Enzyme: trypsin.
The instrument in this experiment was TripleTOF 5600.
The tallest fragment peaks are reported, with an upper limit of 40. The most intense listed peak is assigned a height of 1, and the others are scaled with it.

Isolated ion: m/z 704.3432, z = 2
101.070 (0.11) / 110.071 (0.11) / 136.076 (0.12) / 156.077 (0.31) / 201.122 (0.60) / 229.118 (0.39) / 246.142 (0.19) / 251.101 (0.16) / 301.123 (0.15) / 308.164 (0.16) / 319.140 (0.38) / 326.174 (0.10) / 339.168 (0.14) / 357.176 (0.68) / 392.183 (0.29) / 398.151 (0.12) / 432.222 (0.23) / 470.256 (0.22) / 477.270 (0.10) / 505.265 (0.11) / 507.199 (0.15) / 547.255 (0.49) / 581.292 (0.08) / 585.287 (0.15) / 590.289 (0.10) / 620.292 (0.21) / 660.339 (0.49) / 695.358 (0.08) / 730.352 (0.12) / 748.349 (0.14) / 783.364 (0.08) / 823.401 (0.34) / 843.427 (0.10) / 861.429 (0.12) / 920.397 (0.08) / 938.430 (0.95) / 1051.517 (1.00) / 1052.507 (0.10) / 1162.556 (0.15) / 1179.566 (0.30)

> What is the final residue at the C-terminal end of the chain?
The residue is histidine (H).

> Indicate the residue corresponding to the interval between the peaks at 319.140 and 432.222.
The spacing comes out at 113.082. That corresponds to leucine or isoleucine (L/I), residue mass 113.084.

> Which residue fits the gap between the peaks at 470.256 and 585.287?
That is a gap of 115.031, so it matches aspartate (D) (residue mass 115.027).

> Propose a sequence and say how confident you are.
{"DLQLDYIDLYH": "99%"}

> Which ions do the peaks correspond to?
101.070: imm(Q)
110.071: imm(H)
136.076: imm(Y)
156.077: y1
201.122: a2
229.118: b2
319.140: y2
339.168: b3-H2O
357.176: b3
392.183: internal-LDY
432.222: y3
470.256: b4
505.265: internal-LDYI
547.255: y4
581.292: y9-H2O++
585.287: b5
590.289: y9++
660.339: y5
730.352: b6-H2O
748.349: b6
823.401: y6
843.427: b7-H2O
861.429: b7
920.397: y7-H2O
938.430: y7
1051.517: y8
1162.556: y9-NH3
1179.566: y9

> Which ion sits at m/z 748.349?
What appears at m/z 748.349 is b6, namely the first 6 residues (DLQLDY), charge 1+.